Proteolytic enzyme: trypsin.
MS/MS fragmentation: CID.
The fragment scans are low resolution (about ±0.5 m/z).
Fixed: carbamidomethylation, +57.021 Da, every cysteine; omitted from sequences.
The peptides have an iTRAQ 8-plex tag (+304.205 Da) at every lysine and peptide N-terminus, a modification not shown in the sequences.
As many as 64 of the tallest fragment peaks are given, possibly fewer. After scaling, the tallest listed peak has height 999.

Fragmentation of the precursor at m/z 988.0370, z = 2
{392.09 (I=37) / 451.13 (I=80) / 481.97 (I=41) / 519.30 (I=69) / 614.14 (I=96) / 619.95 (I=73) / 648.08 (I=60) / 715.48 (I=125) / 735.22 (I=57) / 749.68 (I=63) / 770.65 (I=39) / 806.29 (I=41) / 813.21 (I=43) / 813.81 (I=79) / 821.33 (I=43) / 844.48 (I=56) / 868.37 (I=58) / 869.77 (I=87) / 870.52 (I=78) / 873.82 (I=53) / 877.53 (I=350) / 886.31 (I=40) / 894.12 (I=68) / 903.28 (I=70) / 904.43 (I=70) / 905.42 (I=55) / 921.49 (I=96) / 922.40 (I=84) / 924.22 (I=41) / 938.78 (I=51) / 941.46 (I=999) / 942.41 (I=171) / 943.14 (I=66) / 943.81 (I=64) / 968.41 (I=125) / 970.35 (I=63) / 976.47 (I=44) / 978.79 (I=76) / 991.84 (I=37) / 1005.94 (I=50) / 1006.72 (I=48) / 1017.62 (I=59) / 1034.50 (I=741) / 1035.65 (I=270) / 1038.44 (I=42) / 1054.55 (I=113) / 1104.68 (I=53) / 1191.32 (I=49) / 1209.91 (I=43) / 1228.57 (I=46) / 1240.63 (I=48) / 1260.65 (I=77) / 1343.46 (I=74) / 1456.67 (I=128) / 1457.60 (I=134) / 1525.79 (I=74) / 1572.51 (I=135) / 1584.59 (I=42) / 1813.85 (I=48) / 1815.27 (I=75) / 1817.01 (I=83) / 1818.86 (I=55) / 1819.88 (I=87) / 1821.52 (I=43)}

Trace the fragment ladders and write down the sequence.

Precursor neutral mass is 1974.059 Da (m/z 988.0370, charge state 2+).

From a start of water plus a proton (19.018), the y ions read from the C-terminal end:
y1 451.13: +432.11 = K(+304.21)
y2 614.14: +163.01 = Y
y3 715.48: +101.34 = T
y4 844.48: +129.00 = E
y5 941.46: +96.98 = P
y6 1054.55: +113.09 = L/I
y7 1240.63: +186.08 = W
y9 1456.67: +216.04 = possibly D + T, or E + S (order not shown)
Interval from the last y ion to the full peptide (MH+): 518.40 = possibly D + V, or L/I + T, after taking off the terminal +304.21 (order not shown)

Series: b; read from: N-terminus; start: a proton (1.007):
b2 519.30: +518.29 = possibly D + V, or L/I + T, after taking off the terminal +304.21 (order not shown)
b4 735.22: +215.92 = possibly D + T, or E + S (order not shown)
b5 921.49: +186.27 = W
b6 1034.50: +113.01 = L/I
b8 1260.65: +226.15 = possibly E + P, or L/I + L/I (order not shown)
Step from the last b ion to MH+ less water: 696.41 = residues not identified by this step

What the steps support is <518.29><215.92>WLPETYK; they leave the rest open. L is written for L/I.

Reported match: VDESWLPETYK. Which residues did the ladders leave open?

518.29 = (itraq8)-VD (calculated 518.301)
215.92 = ES (calculated 216.075)
Whole peptide: calculated 1974.056 Da, measured 1974.059.

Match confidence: 0.99
Assigned peaks: 451.13 [y1]; 519.30 [b2]; 614.14 [y2]; 715.48 [y3]; 735.22 [b4]; 844.48 [y4]; 903.28 [b5-18]; 921.49 [b5]; 941.46 [y5]; 942.41 [y5+i]; 1034.50 [b6]; 1035.65 [b6+i]; 1054.55 [y6]; 1240.63 [y7]; 1260.65 [b8]; 1456.67 [y9]; 1457.60 [y9+i]